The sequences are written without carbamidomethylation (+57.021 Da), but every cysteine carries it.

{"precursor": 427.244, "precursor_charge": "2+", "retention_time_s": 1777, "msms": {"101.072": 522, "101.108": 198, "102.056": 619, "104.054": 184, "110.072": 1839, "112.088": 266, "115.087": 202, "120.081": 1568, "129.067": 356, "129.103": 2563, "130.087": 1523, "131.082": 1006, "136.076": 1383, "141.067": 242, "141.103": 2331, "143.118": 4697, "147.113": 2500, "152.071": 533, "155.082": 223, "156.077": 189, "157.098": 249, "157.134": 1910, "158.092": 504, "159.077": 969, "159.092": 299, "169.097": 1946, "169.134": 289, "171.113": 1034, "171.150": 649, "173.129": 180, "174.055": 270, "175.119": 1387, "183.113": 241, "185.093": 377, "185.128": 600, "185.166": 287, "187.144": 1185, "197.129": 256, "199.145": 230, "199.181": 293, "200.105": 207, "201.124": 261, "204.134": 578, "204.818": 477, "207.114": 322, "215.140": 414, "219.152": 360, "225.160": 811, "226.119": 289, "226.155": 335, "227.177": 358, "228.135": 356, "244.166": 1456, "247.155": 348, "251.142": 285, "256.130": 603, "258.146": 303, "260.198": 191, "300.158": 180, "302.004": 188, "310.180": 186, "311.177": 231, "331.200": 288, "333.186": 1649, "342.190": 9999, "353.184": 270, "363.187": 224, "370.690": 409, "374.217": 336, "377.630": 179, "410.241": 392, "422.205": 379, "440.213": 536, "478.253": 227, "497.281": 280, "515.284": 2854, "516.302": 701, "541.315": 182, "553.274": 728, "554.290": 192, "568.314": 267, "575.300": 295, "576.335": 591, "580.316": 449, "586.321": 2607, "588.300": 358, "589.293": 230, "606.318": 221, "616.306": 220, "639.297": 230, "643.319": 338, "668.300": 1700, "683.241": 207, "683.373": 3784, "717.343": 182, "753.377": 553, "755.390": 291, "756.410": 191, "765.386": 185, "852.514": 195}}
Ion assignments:
147.113,y1 +K
244.166,y2 +P
331.200,y3 +S
515.284,y5 +SP
258.146,y5 2+
586.321,y6 +A
683.373,y7 +P
342.190,y7 2+
171.113,b2 +GI
129.103,y1-H2O
130.087,y1-NH3
226.155,y2-H2O
410.241,y4-H2O
568.314,y6-H2O
333.186,y7-H2O 2+
143.118,a2
131.082,int. AS-CO
141.067,int. AS-H2O
141.103,int. PA-CO
157.098,int. SP-CO
159.077,int. AS
169.097,int. PA
185.093,int. SP
256.130,int. PAS
353.184,int. PASP
440.213,int. PASPS
101.108,imm K
Hits: {"GIPASPSPK": "high, 98%"}
Formula: C38H64N10O12
Measured neutral mass: 852.473 Da

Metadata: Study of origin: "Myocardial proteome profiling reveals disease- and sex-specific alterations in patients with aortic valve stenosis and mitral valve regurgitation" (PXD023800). The sample derives from Homo sapiens. The sample: run type: pooled QC; method: Q Exactive HF-X, label-free data-dependent acquisition, unfractionated. Protease: trypsin. Dissociation method: HCD.